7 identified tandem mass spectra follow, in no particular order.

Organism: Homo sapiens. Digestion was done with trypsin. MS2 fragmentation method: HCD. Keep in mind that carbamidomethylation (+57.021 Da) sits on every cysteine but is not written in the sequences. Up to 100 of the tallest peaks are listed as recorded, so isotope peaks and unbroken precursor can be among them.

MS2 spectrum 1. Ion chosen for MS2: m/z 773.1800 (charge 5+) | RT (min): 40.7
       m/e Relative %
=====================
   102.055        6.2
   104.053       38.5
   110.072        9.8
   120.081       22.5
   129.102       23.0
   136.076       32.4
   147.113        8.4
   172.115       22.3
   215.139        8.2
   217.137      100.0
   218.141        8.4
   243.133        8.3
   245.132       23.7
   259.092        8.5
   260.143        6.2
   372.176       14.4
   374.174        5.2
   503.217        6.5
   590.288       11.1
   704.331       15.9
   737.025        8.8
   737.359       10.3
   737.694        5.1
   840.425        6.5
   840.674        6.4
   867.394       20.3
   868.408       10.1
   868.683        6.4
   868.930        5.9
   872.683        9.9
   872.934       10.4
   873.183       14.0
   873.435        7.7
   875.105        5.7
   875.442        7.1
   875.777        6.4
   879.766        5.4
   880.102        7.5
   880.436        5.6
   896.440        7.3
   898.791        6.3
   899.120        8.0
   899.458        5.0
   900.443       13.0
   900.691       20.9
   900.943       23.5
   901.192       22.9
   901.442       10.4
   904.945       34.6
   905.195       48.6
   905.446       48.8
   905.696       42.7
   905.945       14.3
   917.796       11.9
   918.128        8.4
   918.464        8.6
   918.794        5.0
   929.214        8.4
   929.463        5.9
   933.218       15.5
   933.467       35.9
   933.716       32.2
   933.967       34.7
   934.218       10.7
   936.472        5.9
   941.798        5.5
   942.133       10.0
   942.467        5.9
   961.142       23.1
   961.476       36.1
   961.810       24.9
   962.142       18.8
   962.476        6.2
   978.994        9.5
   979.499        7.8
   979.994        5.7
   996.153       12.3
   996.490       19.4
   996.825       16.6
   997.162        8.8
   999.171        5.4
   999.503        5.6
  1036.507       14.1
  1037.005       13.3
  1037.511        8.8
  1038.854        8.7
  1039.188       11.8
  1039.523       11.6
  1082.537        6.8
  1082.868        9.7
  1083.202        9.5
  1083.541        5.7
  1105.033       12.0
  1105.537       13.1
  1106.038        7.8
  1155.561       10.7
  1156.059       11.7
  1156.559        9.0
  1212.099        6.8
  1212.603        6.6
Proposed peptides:
* MLEEIMKYEASILTHDSSIRYLQEIYNSNNQK via the M+1 peak (confidence 90%)
Share of listed intensity explained: 56%
Cleavages seen: 19 of 31
Measured neutral mass: 3860.864 Da (M+1 peak)
Peak assignments: 102.055 Imm-E | 104.053 Imm-M | 110.072 Imm-H | 129.102 y1-H2O | 136.076 Imm-Y | 147.113 y1 | 215.139 LT internal | 217.137 a2 | 218.141 a2 isotope | 243.133 LE internal | 245.132 b2 | 259.092 EE internal | 260.143 MK internal | 372.176 LEE internal | 374.174 b3 | 503.217 b4 | 590.288 y5 | 704.331 y6 | 737.025 y18 3+ | 737.359 y18 3+ isotope | 737.694 y18 3+ 2nd isotope | 867.394 y7 | 875.105 y22 3+ | 875.442 y22 3+ isotope | 875.777 y22 3+ 2nd isotope | 898.791 y23 3+ | 899.120 y23 3+ isotope | 899.458 y23 3+ 2nd isotope | 941.798 y24 3+ | 942.133 y24 3+ isotope | 942.467 y24 3+ 2nd isotope | 961.142 b24 3+ | 961.476 b24 3+ isotope | 961.810 b24 3+ 2nd isotope | 962.142 b24 3+ 3rd isotope | 978.994 y16 2+ | 979.499 y16 2+ isotope | 979.994 y16 2+ 2nd isotope | 996.153 y25 3+ | 996.490 y25 3+ isotope | 996.825 y25 3+ 2nd isotope | 997.162 y25 3+ 3rd isotope | 1036.507 y17 2+ | 1037.005 y17 2+ isotope | 1037.511 y17 2+ 2nd isotope | 1038.854 y26 3+ | 1039.188 y26 3+ isotope | 1039.523 y26 3+ 2nd isotope | 1082.537 y27 3+ | 1082.868 y27 3+ isotope | 1083.202 y27 3+ 2nd isotope | 1083.541 y27 3+ 3rd isotope | 1105.033 y18 2+ | 1105.537 y18 2+ isotope | 1106.038 y18 2+ 2nd isotope | 1155.561 y19 2+ | 1156.059 y19 2+ isotope | 1156.559 y19 2+ 2nd isotope | 1212.099 y20 2+ | 1212.603 y20 2+ isotope

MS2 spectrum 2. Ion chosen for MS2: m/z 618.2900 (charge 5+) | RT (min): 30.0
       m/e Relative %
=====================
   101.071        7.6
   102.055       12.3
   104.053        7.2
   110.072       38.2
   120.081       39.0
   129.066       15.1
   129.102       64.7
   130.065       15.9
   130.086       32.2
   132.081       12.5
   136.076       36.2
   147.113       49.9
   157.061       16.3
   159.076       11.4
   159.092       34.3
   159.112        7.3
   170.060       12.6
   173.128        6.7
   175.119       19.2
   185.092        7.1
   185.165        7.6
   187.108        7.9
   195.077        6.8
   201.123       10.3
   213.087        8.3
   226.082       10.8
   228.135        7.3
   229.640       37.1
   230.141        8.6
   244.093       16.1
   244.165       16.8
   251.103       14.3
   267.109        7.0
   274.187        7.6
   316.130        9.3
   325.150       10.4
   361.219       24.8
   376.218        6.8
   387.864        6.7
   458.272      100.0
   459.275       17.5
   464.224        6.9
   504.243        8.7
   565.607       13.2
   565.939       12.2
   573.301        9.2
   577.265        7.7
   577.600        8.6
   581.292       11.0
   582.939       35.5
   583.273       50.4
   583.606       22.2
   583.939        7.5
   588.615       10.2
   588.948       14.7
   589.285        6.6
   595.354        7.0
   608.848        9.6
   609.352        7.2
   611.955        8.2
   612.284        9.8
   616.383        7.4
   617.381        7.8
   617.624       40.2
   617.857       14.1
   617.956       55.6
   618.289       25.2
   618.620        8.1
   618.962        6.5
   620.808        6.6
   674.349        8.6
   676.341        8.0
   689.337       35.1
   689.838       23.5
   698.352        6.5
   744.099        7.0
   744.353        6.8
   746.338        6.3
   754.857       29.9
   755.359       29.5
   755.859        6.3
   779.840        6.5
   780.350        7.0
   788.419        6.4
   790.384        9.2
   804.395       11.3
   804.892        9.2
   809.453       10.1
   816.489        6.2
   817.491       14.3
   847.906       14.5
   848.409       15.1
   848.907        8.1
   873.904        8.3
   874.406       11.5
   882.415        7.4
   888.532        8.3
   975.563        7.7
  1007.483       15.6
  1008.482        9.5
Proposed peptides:
* [+42.0106]-SRWQEGNVFSCSVMHEALHNHYTQK (confidence 90%)
Share of listed intensity explained: 36%
Cleavages seen: 10 of 24
Measured neutral mass: 3086.414 Da
Peak assignments: 101.071 Imm-Q | 102.055 a1 | 104.053 Imm-M | 110.072 Imm-H | 120.081 Imm-F | 129.102 y1-H2O | 130.086 y1-NH3 | 136.076 Imm-Y | 147.113 y1 | 159.092 Imm-W | 376.218 y3 | 464.224 y7 2+ | 565.607 y14 3+ | 565.939 y14 3+ isotope | 620.808 y10 2+ | 676.341 y5 | 689.337 y11 2+ | 689.838 y11 2+ isotope | 746.338 y12-NH3 2+ | 754.857 y12 2+ | 755.359 y12 2+ isotope | 755.859 y12 2+ 2nd isotope | 790.384 y6 | 804.395 y13 2+ | 804.892 y13 2+ isotope | 847.906 y14 2+ | 848.409 y14 2+ isotope | 848.907 y14 2+ 2nd isotope

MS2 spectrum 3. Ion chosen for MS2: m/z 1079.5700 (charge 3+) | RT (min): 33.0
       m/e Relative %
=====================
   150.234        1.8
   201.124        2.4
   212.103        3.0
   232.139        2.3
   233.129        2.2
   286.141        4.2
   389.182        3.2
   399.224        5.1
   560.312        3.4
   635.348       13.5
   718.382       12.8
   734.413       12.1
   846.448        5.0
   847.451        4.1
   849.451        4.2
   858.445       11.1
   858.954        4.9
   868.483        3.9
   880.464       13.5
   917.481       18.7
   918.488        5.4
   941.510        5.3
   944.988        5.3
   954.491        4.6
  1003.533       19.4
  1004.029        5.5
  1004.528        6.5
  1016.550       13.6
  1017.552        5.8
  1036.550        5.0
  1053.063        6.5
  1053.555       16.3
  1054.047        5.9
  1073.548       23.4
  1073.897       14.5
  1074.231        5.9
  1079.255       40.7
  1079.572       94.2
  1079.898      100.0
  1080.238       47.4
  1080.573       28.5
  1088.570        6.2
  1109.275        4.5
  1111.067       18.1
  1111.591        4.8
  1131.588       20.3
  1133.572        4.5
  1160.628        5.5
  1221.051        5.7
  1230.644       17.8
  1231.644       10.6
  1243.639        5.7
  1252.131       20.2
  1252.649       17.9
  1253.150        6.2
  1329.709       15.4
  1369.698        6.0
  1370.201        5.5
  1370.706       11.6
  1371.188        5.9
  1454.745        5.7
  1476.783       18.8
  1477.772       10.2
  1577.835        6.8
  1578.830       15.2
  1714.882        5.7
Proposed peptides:
* IDLGVHVDGFIANVAHTFVVDVAQGTQVTGR via the M+1 peak (confidence 90%)
Share of listed intensity explained: 41%
Cleavages seen: 18 of 30
Measured neutral mass: 3235.688 Da (M+1 peak)
Peak assignments: 201.124 a2 | 232.139 y2 | 286.141 DLG internal | 399.224 b4 | 560.312 y5 | 635.348 b6 | 718.382 y7 | 734.413 b7 | 846.448 y8 | 847.451 y8 isotope | 849.451 b8 | 880.464 b17 2+ | 917.481 y9 | 918.488 y9 isotope | 944.988 b18-H2O 2+ | 1003.533 b19 2+ | 1004.029 b19 2+ isotope | 1004.528 b19 2+ 2nd isotope | 1016.550 y10 | 1017.552 y10 isotope | 1053.063 b20 2+ | 1053.555 b10 | 1073.548 precursor-NH3 3+ | 1131.588 y11 | 1230.644 y12 | 1231.644 y12 isotope | 1329.709 y13 | 1369.698 y26 2+ | 1370.201 y26 2+ isotope | 1370.706 y26 2+ 2nd isotope | 1476.783 y14 | 1577.835 y15 | 1578.830 y15 isotope | 1714.882 y16

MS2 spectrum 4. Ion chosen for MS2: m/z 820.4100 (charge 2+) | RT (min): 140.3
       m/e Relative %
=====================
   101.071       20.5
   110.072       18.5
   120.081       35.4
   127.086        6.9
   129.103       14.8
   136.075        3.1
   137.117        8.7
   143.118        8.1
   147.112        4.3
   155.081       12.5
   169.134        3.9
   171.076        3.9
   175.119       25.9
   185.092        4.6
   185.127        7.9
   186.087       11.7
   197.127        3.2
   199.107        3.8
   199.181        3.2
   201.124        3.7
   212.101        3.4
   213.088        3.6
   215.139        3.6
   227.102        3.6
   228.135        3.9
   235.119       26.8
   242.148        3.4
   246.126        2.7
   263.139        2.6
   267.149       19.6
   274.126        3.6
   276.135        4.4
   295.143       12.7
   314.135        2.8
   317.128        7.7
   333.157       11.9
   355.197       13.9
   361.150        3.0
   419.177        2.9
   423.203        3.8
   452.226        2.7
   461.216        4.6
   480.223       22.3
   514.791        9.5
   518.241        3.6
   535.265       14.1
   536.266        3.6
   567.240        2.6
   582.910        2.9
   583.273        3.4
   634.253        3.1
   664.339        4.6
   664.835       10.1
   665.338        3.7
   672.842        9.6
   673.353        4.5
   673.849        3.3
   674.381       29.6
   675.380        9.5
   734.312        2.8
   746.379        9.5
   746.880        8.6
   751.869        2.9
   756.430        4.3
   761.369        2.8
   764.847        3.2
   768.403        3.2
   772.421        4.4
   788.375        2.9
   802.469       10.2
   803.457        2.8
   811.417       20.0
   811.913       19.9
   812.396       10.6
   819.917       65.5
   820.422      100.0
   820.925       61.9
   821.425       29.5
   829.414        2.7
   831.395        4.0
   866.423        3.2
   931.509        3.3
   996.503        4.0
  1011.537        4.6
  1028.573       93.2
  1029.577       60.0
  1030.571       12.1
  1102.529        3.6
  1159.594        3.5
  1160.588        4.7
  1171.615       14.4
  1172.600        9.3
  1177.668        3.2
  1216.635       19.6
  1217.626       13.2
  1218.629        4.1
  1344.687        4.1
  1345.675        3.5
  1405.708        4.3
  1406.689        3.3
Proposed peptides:
* FFQGMPEKPTTTVR via the M+1 peak (confidence 90%)
Share of listed intensity explained: 71%
Cleavages seen: 9 of 13
Measured neutral mass: 1638.805 Da (M+1 peak)
Peak assignments: 101.071 Imm-Q | 120.081 Imm-F | 175.119 y1 | 186.087 QG internal | 199.107 PT internal | 201.124 TV internal | 227.102 PE internal | 267.149 a2 | 276.135 FQ internal | 295.143 b2 | 317.128 QGM internal | 333.157 FQG internal | 355.197 PEK internal | 423.203 b3 | 452.226 a4 | 480.223 b4 | 514.791 y9 2+ | 664.339 y12-NH3 2+ | 664.835 y12-NH3 2+ isotope | 665.338 y12-NH3 2+ 2nd isotope | 672.842 y12 2+ | 674.381 y6 | 675.380 y6 isotope | 746.379 y13 2+ | 746.880 y13 2+ isotope | 802.469 y7 | 811.417 precursor-NH3 2+ | 811.913 precursor-NH3 2+ isotope | 819.917 precursor 2+ | 820.422 precursor 2+ isotope | 820.925 precursor 2+ 2nd isotope | 821.425 precursor 2+ 3rd isotope | 931.509 y8 | 1011.537 y9-NH3 | 1028.573 y9 | 1029.577 y9 isotope | 1030.571 y9 2nd isotope | 1159.594 y10 | 1160.588 y10 isotope | 1216.635 y11 | 1344.687 y12

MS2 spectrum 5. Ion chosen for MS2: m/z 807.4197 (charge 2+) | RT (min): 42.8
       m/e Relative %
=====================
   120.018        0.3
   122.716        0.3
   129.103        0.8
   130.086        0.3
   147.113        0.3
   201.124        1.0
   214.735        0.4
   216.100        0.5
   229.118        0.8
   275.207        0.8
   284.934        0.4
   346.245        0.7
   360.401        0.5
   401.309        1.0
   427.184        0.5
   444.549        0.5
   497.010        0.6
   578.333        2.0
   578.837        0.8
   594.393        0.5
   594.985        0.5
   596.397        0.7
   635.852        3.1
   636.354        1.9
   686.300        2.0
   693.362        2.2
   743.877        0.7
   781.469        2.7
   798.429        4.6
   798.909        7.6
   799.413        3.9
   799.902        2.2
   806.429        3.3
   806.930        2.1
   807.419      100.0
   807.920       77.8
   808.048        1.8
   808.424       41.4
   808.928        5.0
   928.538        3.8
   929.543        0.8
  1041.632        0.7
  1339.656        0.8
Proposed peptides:
* DLDDNLFGQHLAKK (confidence 99%)
Share of listed intensity explained: 92%
Cleavages seen: 8 of 13
Measured neutral mass: 1612.825 Da
Peak assignments: 129.103 y1-H2O | 130.086 y1-NH3 | 147.113 y1 | 201.124 a2 | 229.118 b2 | 275.207 y2 | 346.245 y3 | 578.333 y10 2+ | 578.837 y10 2+ isotope | 635.852 y11 2+ | 636.354 y11 2+ isotope | 686.300 b6 | 693.362 y12 2+ | 781.469 y7 | 798.909 precursor-NH3 2+ | 799.413 precursor-NH3 2+ isotope | 807.419 precursor 2+ | 807.920 precursor 2+ isotope | 808.424 precursor 2+ 2nd isotope | 808.928 precursor 2+ 3rd isotope | 928.538 y8 | 929.543 y8 isotope

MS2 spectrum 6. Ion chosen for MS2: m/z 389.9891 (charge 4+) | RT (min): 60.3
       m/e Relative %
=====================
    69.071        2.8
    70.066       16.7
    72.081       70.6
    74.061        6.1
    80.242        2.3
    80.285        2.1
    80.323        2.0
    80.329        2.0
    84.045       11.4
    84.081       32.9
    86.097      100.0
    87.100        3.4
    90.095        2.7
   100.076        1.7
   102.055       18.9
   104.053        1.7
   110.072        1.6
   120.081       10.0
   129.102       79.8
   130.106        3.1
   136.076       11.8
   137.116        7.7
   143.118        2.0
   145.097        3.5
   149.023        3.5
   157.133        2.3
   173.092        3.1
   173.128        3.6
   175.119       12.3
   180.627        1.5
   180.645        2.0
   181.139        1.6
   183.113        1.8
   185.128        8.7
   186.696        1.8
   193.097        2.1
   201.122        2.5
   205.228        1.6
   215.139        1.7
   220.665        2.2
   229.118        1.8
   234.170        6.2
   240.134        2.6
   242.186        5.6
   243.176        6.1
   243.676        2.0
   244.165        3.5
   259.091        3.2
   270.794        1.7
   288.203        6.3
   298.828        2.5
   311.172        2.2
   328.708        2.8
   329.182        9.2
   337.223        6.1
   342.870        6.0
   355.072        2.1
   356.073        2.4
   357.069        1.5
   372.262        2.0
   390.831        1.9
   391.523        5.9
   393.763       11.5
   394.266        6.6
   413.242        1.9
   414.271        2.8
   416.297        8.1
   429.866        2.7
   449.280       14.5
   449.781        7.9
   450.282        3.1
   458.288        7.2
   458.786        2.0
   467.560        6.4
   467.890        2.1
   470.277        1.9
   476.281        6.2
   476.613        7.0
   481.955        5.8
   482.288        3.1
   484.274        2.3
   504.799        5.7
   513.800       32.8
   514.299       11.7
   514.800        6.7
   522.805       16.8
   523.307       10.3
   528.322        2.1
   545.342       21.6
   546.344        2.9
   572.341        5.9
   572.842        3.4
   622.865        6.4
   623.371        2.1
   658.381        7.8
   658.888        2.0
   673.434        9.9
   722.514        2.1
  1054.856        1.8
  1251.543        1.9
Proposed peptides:
* IKATVEELKEKLR (confidence 99%)
Share of listed intensity explained: 64%
Cleavages seen: 12 of 12
Measured neutral mass: 1555.927 Da
Peak assignments: 72.081 Imm-V | 74.061 Imm-T | 84.045 Imm-E-H2O | 84.081 Imm-K-NH3 | 86.097 Imm-L/I | 87.100 Imm-L/I isotope | 102.055 Imm-E | 145.097 AT-CO internal | 173.092 AT internal | 173.128 TV-CO internal | 175.119 y1 | 183.113 TV-H2O internal | 201.122 TV internal | 229.118 VE internal | 242.186 b2 | 259.091 EE internal | 288.203 y2 | 328.708 y5-NH3 2+ | 337.223 y5 2+ | 393.763 y6 2+ | 394.266 y6 2+ isotope | 414.271 b4 | 416.297 y3 | 449.280 y7-H2O 2+ | 449.781 y7-H2O 2+ isotope | 450.282 y7-H2O 2+ 2nd isotope | 458.288 y7 2+ | 458.786 y7 2+ isotope | 481.955 y12 3+ | 482.288 y12 3+ isotope | 513.800 y8-H2O 2+ | 514.299 y8-H2O 2+ isotope | 514.800 y8-H2O 2+ 2nd isotope | 522.805 y8 2+ | 523.307 y8 2+ isotope | 545.342 y4 | 546.344 y4 isotope | 572.341 y9 2+ | 572.842 y9 2+ isotope | 622.865 y10 2+ | 623.371 y10 2+ isotope | 658.381 y11 2+ | 658.888 y11 2+ isotope | 673.434 y5

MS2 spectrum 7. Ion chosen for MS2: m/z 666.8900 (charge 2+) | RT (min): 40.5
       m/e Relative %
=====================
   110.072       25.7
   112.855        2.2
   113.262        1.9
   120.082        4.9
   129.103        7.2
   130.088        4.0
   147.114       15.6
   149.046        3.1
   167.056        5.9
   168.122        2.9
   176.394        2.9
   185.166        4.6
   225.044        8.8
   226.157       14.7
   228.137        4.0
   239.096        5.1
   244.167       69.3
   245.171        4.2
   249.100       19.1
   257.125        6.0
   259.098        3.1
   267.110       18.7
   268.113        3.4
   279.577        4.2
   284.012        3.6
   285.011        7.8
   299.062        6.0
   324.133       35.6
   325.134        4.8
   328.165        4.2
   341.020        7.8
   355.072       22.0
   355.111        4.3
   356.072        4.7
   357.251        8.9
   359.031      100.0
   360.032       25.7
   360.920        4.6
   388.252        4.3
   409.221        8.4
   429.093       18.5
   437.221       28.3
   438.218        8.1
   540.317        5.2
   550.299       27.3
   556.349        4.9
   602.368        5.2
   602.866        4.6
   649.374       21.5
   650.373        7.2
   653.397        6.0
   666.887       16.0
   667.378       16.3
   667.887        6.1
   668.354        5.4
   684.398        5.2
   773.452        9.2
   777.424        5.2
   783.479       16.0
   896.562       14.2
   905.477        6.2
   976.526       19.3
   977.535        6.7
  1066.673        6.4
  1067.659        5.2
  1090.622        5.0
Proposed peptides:
* [+42.0106]-SHGLLVQQALPK (confidence 99%)
Share of listed intensity explained: 58%
Cleavages seen: 11 of 11
Measured neutral mass: 1331.765 Da
Peak assignments: 110.072 Imm-H | 129.103 y1-H2O | 130.088 y1-NH3 | 147.114 y1 | 226.157 y2-H2O | 228.137 VQ internal | 244.167 y2 | 245.171 y2 isotope | 249.100 b2-H2O | 257.125 QQ internal | 267.110 b2 | 268.113 b2 isotope | 324.133 b3 | 325.134 b3 isotope | 328.165 QQA internal | 357.251 y3 | 409.221 a4 | 437.221 b4 | 550.299 b5 | 556.349 y5 | 602.368 y11 2+ | 602.866 y11 2+ isotope | 649.374 b6 | 650.373 b6 isotope | 666.887 precursor 2+ | 684.398 y6 | 777.424 b7 | 783.479 y7 | 896.562 y8 | 905.477 b8 | 976.526 b9 | 977.535 b9 isotope | 1066.673 y10